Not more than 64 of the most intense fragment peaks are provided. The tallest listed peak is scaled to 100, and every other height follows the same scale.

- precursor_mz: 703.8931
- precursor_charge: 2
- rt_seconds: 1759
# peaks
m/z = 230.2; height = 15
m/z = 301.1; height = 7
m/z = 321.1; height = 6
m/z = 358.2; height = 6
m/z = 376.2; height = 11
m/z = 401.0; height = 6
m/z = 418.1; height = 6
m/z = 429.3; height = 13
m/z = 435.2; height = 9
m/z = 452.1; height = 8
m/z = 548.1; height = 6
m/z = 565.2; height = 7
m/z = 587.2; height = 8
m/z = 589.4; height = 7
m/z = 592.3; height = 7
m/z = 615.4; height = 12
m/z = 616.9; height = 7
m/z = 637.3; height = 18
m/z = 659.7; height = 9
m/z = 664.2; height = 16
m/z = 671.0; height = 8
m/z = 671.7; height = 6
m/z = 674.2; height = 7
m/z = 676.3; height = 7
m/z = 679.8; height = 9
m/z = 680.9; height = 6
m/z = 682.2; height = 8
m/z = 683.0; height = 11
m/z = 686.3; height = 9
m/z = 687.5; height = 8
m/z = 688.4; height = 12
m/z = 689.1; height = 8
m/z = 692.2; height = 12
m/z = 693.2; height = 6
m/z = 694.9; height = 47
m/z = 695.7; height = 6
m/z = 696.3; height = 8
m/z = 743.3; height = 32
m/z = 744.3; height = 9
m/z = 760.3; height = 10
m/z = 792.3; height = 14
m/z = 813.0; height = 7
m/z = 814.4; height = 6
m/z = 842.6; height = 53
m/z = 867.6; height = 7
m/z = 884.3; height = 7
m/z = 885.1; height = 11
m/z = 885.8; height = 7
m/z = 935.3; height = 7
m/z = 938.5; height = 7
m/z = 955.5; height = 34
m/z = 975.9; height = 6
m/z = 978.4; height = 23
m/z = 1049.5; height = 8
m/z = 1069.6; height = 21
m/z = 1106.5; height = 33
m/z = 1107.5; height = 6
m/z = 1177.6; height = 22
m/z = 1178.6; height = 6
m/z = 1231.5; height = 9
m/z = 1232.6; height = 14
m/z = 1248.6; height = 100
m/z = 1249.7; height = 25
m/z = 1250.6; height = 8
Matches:
- [TMT6plex]-AGAWQVINYR, 0.99
Mods: a TMT 6/10/11-plex tag on the N-terminus | Elemental formula: C62[13C]4H100N17[15N]O16 | Monoisotopic mass: 1405.7669 Da | Precursor error: +3.4 ppm | Cleavages seen: 9 of 9 | Protein: Quinone oxidoreductase 1 (qorA, P28304) | Protein positions: 184-193 | Species: Escherichia coli | Observed mass: 1405.772 Da
Matched peaks: b6 = 842.6, prec-H2O^2 = 694.9, b7 = 955.5, y9 = 1106.5, b5 = 743.3, y7 = 978.4, b8 = 1069.6, y5 = 664.2, y6 = 792.3, b9 = 1232.6, b3 = 429.3, b4 = 615.4, y3-NH3 = 435.2, b5 iso1 = 744.3, y3 = 452.1, a4 = 587.2, y8 = 1049.5, y4 = 565.2, b1 = 301.1, b7-NH3 = 938.5, y4-NH3 = 548.1, a6 = 814.4, b2 = 358.2, y2-NH3 = 321.1, y9 iso1 = 1107.5

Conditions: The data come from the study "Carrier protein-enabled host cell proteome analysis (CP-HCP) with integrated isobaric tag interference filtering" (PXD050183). The specimen is from Escherichia coli. Conditions of this sample: strain: DH5-alpha; material: cell lysate digest; medium: LB broth. Digest: trypsin. How were the spectra acquired? On Orbitrap Fusion, using CID. Fragments were measured at unit resolution, so match them within 0.5 m/z.